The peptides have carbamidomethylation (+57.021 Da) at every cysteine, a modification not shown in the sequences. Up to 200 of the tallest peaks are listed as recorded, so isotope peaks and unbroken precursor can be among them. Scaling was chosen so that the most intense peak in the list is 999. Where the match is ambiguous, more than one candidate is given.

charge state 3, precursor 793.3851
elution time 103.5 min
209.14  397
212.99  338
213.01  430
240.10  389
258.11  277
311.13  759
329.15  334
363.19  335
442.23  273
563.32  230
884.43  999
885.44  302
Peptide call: EQAIINGDIDYYVGTYSITDK 85%
Modifications: none; Backbone bonds with an ion: 4 of 20; Residues whose order the peaks leave open: E1-Q2, I5-I18, T19-K21
Annotation: 363.19 is y3, 258.11 is b2, 329.15 is b3, 442.23 is b4, 240.10 is b2-H2O, 311.13 is b3-H2O

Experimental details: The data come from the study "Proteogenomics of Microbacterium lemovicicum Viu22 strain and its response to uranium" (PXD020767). The sample was obtained from Microbacterium sp. LEw-1055. Experimental condition: strain: Viu22. The proteins were cleaved with trypsin. Spectrometer: Q Exactive HF.